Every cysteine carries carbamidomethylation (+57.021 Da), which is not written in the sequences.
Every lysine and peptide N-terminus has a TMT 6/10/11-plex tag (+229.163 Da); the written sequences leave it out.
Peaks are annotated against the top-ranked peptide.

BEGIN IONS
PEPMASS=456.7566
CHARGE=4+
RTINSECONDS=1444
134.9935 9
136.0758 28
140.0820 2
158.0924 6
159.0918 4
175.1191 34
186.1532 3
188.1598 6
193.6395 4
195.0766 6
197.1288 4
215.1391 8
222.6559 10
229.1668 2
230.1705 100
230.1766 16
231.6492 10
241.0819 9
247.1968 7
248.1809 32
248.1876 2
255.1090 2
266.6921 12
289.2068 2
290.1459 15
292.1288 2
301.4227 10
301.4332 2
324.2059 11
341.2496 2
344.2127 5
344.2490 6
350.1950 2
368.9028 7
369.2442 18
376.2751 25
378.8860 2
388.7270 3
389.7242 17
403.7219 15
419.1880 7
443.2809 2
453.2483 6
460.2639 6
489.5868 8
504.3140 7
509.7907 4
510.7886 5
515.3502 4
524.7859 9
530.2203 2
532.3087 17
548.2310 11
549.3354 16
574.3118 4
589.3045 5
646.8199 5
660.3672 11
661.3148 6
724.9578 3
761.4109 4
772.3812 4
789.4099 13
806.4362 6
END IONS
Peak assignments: 230.1705 is tag ion | 136.0758 is imm Y | 376.2751 is y1 | 532.3087 is b2-NH3 | 549.3354 is b2 | 403.7219 is b4^2 | 789.4099 is b4-NH3 | 266.6921 is y2^2 | 324.2059 is y3^2 | 660.3672 is b3-NH3 | 524.7859 is b6^2 | 806.4362 is b4 | 460.2639 is b5^2 | 453.2483 is y5^2 | 646.8199 is b8^2 | 589.3045 is b7^2 | 574.3118 is y7^2 | 515.3502 is y2-NH3 | 509.7907 is y6^2 | 193.6395 is b1^2 | 388.7270 is y4^2 | 530.2203 is internal EEDR
Candidate peptides:
1) RYQEIEEDRK, 0.99
Formula: C73[13C]8H132N20[15N]2O25
Calculated monoisotopic mass: 1822.9943 Da
Cleavages seen: 9 of 9
Protein match: Coiled-coil domain-containing protein 9 (Ccdc9, Q8VC31)
Protein's organism: Mus musculus
Precursor neutral mass: 1822.997 Da
Order taken from the database: none

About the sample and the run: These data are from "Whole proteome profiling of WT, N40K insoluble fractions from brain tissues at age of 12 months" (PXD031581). The sample comes from Mus musculus. Digestion of the proteins employed trypsin. Instrument: Q Exactive HF (fragmentation by HCD).